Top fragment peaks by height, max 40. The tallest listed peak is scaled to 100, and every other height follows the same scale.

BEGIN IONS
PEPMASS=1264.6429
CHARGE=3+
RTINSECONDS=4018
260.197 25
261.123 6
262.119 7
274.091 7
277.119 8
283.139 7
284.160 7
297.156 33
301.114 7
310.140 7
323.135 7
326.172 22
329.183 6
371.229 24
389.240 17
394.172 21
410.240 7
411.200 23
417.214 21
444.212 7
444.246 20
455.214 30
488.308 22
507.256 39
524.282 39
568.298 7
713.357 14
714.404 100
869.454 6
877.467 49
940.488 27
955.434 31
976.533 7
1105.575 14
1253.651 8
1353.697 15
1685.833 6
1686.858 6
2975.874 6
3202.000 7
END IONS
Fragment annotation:
| m/z | ion |
|---|---|
| 260.197 | y(2) +LK |
| 389.240 | y(3) +E |
| 488.308 | y(4) +V |
| 714.404 | y(6) +PE |
| 877.467 | y(7) +Y |
| 976.533 | y(8) +V |
| 1105.575 | y(9) +E |
| 1353.697 | y(11) +TF |
| 1685.833 | y(14) +FNA |
| 524.282 | b(6) |
| 869.454 | b(9) +PTF |
| 940.488 | b(10) +A |
| 371.229 | y(3)-H2O |
| 507.256 | b(6)-NH3 |
| 261.123 | int(YP) |
| 262.119 | int(FN) |
| 277.119 | int(FE) |
| 283.139 | int(NPA) |
| 284.160 | int(PVS) |
| 297.156 | int(PAGA) |
| 301.114 | int(GQD) |
| 326.172 | int(PEV) |
| 417.214 | int(APTF) |
| 455.214 | int(PEVE) |
| 568.298 | int(PEVEL) |
Best hit: INPAGAPTFAPVSIEEGQDLVFNATFEVYPEVELK (prob. 90%)
Modifications: none
Precursor mass error: +2.3 ppm
Bond coverage: 12 of 34
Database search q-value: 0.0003
Species: Vibrio anguillarum
Precursor neutral mass: 3790.907 Da
Order not fixed by the main ion series: I1-A6, P7-F9, P11-V21, F22-A24, T25-F26, P30-E31, L34-K35

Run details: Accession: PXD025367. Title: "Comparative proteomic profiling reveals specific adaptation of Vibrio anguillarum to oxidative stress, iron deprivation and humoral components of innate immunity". The origin of the sample is Vibrio anguillarum. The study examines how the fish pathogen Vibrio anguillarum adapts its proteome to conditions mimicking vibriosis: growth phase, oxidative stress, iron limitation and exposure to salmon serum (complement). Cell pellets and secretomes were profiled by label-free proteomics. Protease used: trypsin. Fragmentation was carried out by HCD, with Q Exactive as the instrument.